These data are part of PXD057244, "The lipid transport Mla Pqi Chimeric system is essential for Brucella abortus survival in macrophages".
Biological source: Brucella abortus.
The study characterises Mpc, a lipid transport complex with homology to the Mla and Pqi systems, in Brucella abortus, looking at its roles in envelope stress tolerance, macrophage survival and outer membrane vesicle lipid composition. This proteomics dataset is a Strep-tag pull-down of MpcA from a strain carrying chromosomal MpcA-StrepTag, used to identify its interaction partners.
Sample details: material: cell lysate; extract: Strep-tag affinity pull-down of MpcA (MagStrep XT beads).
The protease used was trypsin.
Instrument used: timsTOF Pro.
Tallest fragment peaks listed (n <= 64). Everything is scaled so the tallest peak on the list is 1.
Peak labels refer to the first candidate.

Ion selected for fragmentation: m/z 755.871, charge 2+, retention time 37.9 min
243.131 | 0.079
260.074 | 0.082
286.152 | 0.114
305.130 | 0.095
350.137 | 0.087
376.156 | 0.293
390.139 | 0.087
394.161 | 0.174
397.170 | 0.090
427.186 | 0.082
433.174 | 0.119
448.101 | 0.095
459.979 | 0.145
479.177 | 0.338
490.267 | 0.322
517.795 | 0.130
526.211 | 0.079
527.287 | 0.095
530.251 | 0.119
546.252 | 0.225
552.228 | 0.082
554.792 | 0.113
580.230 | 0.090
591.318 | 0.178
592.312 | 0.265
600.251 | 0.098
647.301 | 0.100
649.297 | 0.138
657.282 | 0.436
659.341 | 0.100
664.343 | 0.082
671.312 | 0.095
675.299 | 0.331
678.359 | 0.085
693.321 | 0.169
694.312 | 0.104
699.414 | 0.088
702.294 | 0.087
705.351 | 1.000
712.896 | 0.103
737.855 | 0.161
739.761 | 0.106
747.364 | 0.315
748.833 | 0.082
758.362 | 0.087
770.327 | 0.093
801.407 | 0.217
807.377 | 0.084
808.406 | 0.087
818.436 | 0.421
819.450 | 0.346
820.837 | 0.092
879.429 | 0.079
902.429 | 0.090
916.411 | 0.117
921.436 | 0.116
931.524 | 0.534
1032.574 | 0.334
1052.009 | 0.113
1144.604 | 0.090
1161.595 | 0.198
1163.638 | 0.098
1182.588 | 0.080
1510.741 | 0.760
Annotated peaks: y4 at 490.267, y5 +T at 591.318, y6 +N at 705.351, y7 +L at 818.436, y8 +L at 931.524, y9 +T at 1032.574, y10 +E at 1161.595, b3 +EGY at 350.137, b4 +E at 479.177, b5 +T at 580.230, b6 +L at 693.321, y7-NH3 at 801.407, y10-NH3 at 1144.604, b6-H2O at 675.299, b8-H2O at 902.429, parent-NH3²⁺ at 747.364, parent at 1510.741, int(YET) at 394.161
Putative peptide: EGYETLLNTDLSR, 0.99
PTMs: none; Elemental formula: C64H103N17O25; Calculated mass: 1509.7311 Da; Matched intensity: 50%; Cleavages seen: 7 of 12; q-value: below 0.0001; Protein: Xylose isomerase (xylA, Q57EI4); Residues the ladder does not order: E1-Y3, D10-R13